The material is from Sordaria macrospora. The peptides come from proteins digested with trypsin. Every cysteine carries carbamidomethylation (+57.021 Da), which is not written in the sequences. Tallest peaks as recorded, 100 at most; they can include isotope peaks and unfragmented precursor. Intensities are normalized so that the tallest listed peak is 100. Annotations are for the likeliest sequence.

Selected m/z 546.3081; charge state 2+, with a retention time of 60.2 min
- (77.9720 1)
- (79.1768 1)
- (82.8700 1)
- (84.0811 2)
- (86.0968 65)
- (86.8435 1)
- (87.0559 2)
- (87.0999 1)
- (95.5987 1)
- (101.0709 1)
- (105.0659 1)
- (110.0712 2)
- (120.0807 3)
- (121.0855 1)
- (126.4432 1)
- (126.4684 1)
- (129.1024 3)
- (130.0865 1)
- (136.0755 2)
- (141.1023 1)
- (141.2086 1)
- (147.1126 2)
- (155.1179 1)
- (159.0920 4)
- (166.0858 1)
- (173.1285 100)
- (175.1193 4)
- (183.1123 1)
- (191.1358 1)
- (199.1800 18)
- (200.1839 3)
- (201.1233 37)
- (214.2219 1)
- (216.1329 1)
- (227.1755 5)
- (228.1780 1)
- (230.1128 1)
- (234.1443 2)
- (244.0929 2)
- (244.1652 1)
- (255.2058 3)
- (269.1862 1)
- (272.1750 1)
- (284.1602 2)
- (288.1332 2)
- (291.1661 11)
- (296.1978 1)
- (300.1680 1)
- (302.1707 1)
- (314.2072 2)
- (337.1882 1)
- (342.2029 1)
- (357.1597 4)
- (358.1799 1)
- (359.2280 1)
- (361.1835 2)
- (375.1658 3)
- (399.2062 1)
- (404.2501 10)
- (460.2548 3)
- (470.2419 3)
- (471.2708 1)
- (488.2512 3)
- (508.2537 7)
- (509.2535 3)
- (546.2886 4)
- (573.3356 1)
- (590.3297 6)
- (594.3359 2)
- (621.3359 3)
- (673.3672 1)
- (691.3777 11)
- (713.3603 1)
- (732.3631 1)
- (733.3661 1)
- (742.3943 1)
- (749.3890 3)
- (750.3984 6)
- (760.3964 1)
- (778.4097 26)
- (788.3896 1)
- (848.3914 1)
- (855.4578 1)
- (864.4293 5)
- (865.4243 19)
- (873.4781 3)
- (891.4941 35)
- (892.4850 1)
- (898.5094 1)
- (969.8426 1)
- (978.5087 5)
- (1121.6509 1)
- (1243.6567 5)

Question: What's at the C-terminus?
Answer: That is lysine (K).

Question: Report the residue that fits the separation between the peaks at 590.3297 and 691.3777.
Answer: The gap equals 101.0480 and corresponds to threonine (T), which has a residue mass of 101.0477.

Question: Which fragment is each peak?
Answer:
173.1285 → a2
86.0968 → L/I immonium
201.1233 → b2
891.4941 → y8
778.4097 → y7
199.1800 → int IL-28
691.3777 → y6
291.1661 → y3
404.2501 → y4
590.3297 → y5
227.1755 → int IL
159.0920 → W immonium
873.4781 → y8-18
200.1839 → int IL-28 iso1
488.2512 → int LSTW
375.1658 → int STW
129.1024 → y1-18
314.2072 → b3
147.1126 → y1
84.0811 → K-17 immonium
234.1443 → y2
284.1602 → int LST-18
288.1332 → int TW
673.3672 → y6-18
272.1750 → int WI-28
760.3964 → y7-18
87.0999 → L/I immonium iso1
337.1882 → y6-18^2+
130.0865 → y1-17
302.1707 → int LST
183.1123 → b2-18
216.1329 → y2-18
300.1680 → int WI
296.1978 → b3-18
228.1780 → int IL iso1

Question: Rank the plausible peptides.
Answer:
#1 SILSTWIGSK [0.99]